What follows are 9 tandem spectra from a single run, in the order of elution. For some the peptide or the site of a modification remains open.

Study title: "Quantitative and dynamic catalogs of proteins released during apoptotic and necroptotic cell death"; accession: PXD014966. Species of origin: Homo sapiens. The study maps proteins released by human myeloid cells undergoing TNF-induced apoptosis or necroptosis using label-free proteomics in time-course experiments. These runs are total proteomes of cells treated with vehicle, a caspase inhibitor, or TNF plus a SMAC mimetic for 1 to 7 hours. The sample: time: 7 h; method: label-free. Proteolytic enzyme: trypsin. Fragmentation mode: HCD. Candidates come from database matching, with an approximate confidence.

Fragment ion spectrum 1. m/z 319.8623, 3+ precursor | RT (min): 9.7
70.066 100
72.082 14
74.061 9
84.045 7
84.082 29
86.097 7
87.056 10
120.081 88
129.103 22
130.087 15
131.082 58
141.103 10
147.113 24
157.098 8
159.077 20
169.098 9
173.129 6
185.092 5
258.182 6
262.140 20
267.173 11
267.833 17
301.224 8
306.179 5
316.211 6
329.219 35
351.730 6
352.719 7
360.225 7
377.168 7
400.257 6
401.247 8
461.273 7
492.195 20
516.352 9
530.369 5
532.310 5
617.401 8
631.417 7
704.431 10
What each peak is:
mz,ion
70.066,Imm-P
72.082,Imm-V
74.061,y1++
84.082,Imm-K-NH3
129.103,y1-H2O
130.087,y1-NH3
147.113,y1
258.182,b2
301.224,a3
306.179,y7-H2O++
329.219,b3
360.225,y4
461.273,y5
532.310,y6
Hits:
1) K[Trimethyl]SAPATGGVK (fairly confident, 85%)
Chemical formula: C42H76N12O13

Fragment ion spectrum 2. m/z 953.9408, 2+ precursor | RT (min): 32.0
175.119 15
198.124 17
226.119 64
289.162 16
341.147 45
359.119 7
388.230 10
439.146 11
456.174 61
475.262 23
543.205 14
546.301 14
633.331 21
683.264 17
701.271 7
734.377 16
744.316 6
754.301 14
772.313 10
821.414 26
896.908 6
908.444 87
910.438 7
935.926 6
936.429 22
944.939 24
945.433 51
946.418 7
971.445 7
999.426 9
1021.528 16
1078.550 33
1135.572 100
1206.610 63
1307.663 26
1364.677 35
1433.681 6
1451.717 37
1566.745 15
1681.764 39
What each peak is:
mz,ion
175.119,y1
198.124,a2
226.119,b2
289.162,y2
341.147,b3
359.119,internal-QDD
388.230,y3
439.146,b4-NH3
456.174,b4
475.262,y4
543.205,b5
546.301,y5
633.331,y6
683.264,b7-H2O
701.271,b7
734.377,y7
744.316,a8
754.301,b8-H2O
772.313,b8
821.414,y8
896.908,y19-NH3++
908.444,y9
944.939,precursor-H2O++
945.433,precursor-NH3++
1021.528,y10
1078.550,y11
1135.572,y12
1206.610,y13
1307.663,y14
1364.677,y15
1451.717,y16
1566.745,y17
1681.764,y18
Hits:
1) PQDDSGTAGGISSTSASVNR (confident, 99%)
Chemical formula: C74H123N25O34 | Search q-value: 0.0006 | Protein match: E3 ubiquitin-protein ligase UBR4 (UBR4, Q5T4S7)

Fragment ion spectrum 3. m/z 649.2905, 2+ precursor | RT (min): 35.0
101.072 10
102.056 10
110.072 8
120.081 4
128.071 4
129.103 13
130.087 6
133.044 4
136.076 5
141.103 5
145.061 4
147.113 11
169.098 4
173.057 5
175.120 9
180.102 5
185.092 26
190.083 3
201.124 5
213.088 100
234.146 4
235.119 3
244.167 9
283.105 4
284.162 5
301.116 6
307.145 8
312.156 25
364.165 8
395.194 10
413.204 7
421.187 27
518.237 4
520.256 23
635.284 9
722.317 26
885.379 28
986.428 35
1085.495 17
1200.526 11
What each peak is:
mz,ion
129.103,y1-H2O
130.087,y1-NH3
133.044,Imm-C(cam)
136.076,Imm-Y
147.113,y1
185.092,a2
201.124,internal-VT
213.088,b2
284.162,a3
307.145,y2
312.156,b3
364.165,y3
395.194,b4-H2O
413.204,b4
421.187,y4
520.256,y5
635.284,y6
722.317,y7
885.379,y8
986.428,y9
1085.495,y10
1200.526,y11
Hits:
1) PDVTYSDVGGC[Carbamidomethyl]K (confident, 99%)
Chemical formula: C54H84N14O21S | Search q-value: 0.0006 | Protein match: 26S proteasome regulatory subunit 7 (PSMC2, P35998)

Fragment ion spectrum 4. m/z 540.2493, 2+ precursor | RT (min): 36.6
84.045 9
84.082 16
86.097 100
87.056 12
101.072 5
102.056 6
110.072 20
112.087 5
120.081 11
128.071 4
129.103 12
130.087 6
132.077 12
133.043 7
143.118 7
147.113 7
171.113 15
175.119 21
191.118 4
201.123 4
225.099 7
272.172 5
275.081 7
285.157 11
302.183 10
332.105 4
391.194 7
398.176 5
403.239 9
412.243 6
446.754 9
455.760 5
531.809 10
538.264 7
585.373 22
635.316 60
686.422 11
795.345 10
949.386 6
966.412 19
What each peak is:
mz,ion
86.097,Imm-L/I
87.056,Imm-N
112.087,Imm-R-NH3
120.081,Imm-F
133.043,Imm-C(cam)
143.118,a2
171.113,b2
175.119,y1
275.081,internal-NC[Carbamidomethyl]
285.157,b3
332.105,internal-GNC[Carbamidomethyl]
391.194,y3
398.176,y6++
538.264,y4
635.316,y5
795.345,y6
949.386,y8-NH3
966.412,y8
Hits:
1) IGNC[Carbamidomethyl]PFSQ[Deamidated]R (confident, 98%)
Chemical formula: C45H70N14O15S | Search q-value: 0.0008

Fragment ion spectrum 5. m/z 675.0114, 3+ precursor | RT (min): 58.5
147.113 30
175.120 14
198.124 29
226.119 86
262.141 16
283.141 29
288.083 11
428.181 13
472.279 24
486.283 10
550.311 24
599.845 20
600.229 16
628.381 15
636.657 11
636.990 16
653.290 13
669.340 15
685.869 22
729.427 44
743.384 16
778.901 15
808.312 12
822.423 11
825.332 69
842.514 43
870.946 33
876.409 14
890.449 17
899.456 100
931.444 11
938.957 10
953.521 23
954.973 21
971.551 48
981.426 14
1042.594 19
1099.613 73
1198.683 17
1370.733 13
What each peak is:
mz,ion
147.113,y1
198.124,a2
226.119,b2
262.141,y2
283.141,b3
288.083,internal-DGD
428.181,internal-PSADG
472.279,y4
486.283,y8++
550.311,y10++
599.845,y11++
628.381,y5
653.290,b7
669.340,precursor-NH3+++
685.869,y13++
729.427,y6
743.384,y14++
778.901,y15++
808.312,b9-NH3
822.423,y16++
825.332,b9
842.514,y7
870.946,y17++
890.449,y18-H2O++
899.456,y18++
938.957,b19++
954.973,y19-NH3++
971.551,y8
981.426,b11
1042.594,y9
1099.613,y10
1198.683,y11
1370.733,y13
Hits:
1) PQGPSADGDVGAELTRPLDK (confident, 99%)
Chemical formula: C85H139N25O32 | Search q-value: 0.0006 | Protein match: ATP-dependent RNA helicase SUPV3L1, mitochondrial (SUPV3L1, Q8IYB8)

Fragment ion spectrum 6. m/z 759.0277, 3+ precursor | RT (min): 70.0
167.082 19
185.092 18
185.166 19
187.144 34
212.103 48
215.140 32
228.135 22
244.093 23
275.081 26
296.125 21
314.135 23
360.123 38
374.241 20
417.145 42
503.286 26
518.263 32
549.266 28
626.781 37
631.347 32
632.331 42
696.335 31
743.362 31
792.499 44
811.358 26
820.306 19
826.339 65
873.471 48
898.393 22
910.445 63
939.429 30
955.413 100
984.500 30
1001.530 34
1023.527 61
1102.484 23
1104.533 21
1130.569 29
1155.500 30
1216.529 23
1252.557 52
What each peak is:
mz,ion
228.135,a3
296.125,internal-PSE-H2O
314.135,internal-PSE
518.263,internal-PPPPE
626.781,y11++
631.347,internal-PPPPEI
826.339,y7
910.445,b9
939.429,y8
1023.527,b10
1155.500,y10
1252.557,y11
Hits:
1) TPGHPPPPEIPSELGAC[Carbamidomethyl]DFEK (fairly confident, 90%)
Chemical formula: C101H151N25O33S | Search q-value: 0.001 | Protein match: Golgi-specific brefeldin A-resistance guanine nucleotide exchange factor 1 (GBF1, Q92538)

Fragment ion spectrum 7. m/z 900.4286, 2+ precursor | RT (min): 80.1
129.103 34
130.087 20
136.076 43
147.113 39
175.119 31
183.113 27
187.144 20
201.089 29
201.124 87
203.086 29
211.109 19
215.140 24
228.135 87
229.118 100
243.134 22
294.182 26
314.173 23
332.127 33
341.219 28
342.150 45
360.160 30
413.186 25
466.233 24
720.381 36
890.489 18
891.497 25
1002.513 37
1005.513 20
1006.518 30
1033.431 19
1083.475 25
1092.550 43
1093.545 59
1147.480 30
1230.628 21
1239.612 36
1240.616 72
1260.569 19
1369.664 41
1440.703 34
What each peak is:
mz,ion
129.103,y1-H2O
130.087,y1-NH3
147.113,y1
201.124,a2
211.109,b2-H2O
229.118,b2
332.127,internal-MAE
342.150,b3-H2O
360.160,b3
413.186,b4-H2O
720.381,y6
890.489,y8
891.497,y8 13C
1005.513,y9
1006.518,y9 13C
1092.550,y10
1093.545,y10 13C
1239.612,y11
1240.616,y11 13C
Hits:
1) EVMAEFSDAVTEETLK as its M+1 isotope (confident, 99%)
Chemical formula: C77H123N17O30S | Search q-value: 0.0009 | Protein match: Prolyl 3-hydroxylase OGFOD1 (OGFOD1, Q8N543)

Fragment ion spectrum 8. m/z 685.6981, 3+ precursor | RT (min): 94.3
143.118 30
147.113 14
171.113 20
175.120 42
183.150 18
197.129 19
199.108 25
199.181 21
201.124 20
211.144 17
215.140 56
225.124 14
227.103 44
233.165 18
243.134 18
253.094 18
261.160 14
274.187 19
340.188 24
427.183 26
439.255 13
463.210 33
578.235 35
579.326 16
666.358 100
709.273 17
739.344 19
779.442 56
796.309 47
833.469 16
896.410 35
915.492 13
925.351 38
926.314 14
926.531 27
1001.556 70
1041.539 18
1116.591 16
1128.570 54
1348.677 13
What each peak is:
mz,ion
175.120,y1
199.108,a2
227.103,b2
340.188,b3
833.469,y8
1001.556,y10
1116.591,y11
Hits:
1) PELYLSVHDPAGALQAAFR (leaning, 70%)

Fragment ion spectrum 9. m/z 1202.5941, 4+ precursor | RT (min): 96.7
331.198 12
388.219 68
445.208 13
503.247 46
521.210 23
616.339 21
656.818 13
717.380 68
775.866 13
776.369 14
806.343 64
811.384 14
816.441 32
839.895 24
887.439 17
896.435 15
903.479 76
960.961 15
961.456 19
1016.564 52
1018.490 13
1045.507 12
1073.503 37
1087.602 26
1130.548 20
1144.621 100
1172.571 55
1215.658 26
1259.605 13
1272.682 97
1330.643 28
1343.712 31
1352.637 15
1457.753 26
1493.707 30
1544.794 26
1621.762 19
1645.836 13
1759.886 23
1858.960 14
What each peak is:
mz,ion
887.439,b7
896.435,y14++
Hits:
1) EVC[Carbamidomethyl]QLKELWDTIGMVTSSIHAWETTPWRNINVEAMELEC[Carbamidomethyl]K as its M+3 isotope (doubtful, 20%)
2) SFNIVDIKPANM[Oxidation]EDLTEVITASEFHPHHC[Carbamidomethyl]NLFVYSSSKGSLR as its M+1 isotope (doubtful, 10%)
More than one sequence is compatible with the scan.